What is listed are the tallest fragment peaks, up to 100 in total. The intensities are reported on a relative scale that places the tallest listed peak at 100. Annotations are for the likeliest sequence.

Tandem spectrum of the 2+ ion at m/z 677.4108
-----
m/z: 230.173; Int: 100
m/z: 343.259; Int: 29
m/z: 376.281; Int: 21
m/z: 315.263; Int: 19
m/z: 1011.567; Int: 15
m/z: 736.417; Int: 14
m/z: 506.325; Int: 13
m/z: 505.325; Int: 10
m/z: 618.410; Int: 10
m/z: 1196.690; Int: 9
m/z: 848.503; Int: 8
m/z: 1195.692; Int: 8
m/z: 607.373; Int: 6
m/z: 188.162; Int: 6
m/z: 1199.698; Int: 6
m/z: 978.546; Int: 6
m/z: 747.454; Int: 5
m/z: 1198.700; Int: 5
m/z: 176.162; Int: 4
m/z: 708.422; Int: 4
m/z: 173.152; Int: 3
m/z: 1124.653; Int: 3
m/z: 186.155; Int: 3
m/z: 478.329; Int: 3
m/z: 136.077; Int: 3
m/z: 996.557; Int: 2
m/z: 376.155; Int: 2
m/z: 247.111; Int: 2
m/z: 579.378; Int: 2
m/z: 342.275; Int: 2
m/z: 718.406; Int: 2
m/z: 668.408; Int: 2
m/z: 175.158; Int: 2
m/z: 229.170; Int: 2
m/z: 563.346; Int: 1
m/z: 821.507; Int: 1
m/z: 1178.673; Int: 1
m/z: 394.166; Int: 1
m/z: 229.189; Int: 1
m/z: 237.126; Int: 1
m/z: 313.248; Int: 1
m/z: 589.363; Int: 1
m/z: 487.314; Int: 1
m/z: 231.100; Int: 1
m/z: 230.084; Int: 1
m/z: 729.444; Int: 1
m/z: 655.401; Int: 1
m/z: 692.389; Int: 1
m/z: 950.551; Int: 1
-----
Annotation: 376.281 is y1+ +K(+229.16); 505.325 is y2+ +E; 618.410 is y3+ +L; 747.454 is y4+ +E; 848.503 is y5+ +T; 1011.567 is y6+ +Y; 343.259 is b1+ +(+229.16)-I; 506.325 is b2+ +Y; 607.373 is b3+ +T; 736.417 is b4+ +E; 978.546 is b6+ +LE; 487.314 is y2-H2O+; 729.444 is y4-H2O+; 589.363 is b3-H2O+; 718.406 is b4-H2O+; 315.263 is a1+; 478.329 is a2+; 579.378 is a3+; 708.422 is a4+; 950.551 is a6+; 668.408 is precursor-H2O++; 231.100 is internal TE; 376.155 is internal YTE-H2O; 394.166 is internal YTE; 136.077 is Y immonium; 230.173 is tag ion
First choice: (+229.16)-IYTELEK(+229.16)
Confidence: near certain, 99%
Mods: a TMT 6/10/11-plex tag on the N-terminus and a TMT 6/10/11-plex tag on K7 | Molecular formula: C57[13C]8H106N10[15N]2O18 | Taxon: Desulfitobacterium hafniense

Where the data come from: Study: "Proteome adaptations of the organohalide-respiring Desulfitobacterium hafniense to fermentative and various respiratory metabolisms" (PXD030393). The sample was taken from Desulfitobacterium hafniense DCB-2. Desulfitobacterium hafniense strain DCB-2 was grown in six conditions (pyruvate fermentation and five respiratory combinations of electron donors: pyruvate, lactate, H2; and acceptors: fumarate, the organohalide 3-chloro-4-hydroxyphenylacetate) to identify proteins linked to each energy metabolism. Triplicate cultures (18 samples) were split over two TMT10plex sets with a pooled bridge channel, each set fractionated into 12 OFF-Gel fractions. Sample details: strain: DCB-2; material: cells; extract: OFF-Gel peptide fraction; fraction: 02. The digest was prepared with trypsin. Spectra from Orbitrap Fusion Lumos, fragmentation method HCD.